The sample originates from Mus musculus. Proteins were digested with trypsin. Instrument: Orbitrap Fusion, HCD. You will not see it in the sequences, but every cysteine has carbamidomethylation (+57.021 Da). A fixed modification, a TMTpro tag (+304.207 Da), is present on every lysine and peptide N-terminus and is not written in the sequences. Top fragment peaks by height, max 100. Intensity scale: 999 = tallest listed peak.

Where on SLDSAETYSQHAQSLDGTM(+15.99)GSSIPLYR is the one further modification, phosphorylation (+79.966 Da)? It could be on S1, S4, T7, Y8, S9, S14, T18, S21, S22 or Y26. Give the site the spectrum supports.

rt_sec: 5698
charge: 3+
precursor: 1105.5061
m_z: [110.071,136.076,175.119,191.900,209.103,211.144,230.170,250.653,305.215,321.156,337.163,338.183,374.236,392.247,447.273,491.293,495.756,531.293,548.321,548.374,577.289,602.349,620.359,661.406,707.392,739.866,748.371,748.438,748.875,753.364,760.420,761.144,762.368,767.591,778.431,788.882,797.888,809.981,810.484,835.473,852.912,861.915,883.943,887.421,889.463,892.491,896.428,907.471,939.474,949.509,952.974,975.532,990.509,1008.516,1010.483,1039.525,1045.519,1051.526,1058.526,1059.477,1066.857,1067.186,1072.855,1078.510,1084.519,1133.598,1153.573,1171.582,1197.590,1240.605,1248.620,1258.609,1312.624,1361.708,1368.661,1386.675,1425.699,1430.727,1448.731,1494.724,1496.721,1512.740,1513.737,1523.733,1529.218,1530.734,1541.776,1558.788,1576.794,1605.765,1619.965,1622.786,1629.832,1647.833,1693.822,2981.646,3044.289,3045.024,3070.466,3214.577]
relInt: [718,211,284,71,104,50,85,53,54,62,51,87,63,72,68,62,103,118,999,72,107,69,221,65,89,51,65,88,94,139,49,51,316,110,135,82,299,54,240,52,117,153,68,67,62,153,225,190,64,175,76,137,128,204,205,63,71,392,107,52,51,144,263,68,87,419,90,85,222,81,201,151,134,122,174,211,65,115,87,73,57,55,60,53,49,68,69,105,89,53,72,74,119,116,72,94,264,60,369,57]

Localized to S14: SLDSAETYSQHAQS(+79.97)LDGTM(+15.99)GSSIPLYR. The fragment evidence, y11 at 1197.590, y12 at 1312.624 and y13 at 1425.699, agrees with S14 but not with T18. Fits S14, not S9: b11++ at 762.368, b12++ at 797.888 and b10 at 1386.675. The evidence from b11++ at 762.368, b12++ at 797.888 and b10 at 1386.675 fits S14 and not Y8.

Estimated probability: 99%
Marked peaks:
mz,ion
110.071,imm H
136.076,imm Y
175.119,y1
209.103,internal HA
211.144,internal IP
305.215,cleaved tag
321.156,y2-NH3
337.163,internal QHA
338.183,y2
392.247,b1
531.293,y4-NH3
548.321,y4
602.349,b3-H2O
620.359,b3
661.406,y5
707.392,b4
748.438,y6
753.364,b11-H2O++
760.420,b5-H2O
762.368,b11++
778.431,b5
788.882,b12-H2O++
797.888,b12++
835.473,y7
852.912,b13-H2O++
861.915,b13++
889.463,b6-H2O
892.491,y8
896.428,b14-H3PO4++
907.471,b6
952.974,b15-H3PO4++
975.532,y9-CH4SO
990.509,b7-H2O
1008.516,b7
1010.483,b16-H3PO4++
1039.525,y9
1059.477,b16++
1072.855,prec-H3PO4+++
1133.598,y11-CH4SO
1153.573,b8-H2O
1171.582,b8
1197.590,y11
1240.605,b9-H2O
1248.620,y12-CH4SO
1258.609,b9
1312.624,y12
1361.708,y13-CH4SO
1368.661,b10-H2O
1386.675,b10
1425.699,y13
1494.724,y14-H3PO4
1523.733,b11
1622.786,y15-H3PO4
1693.822,y16-H3PO4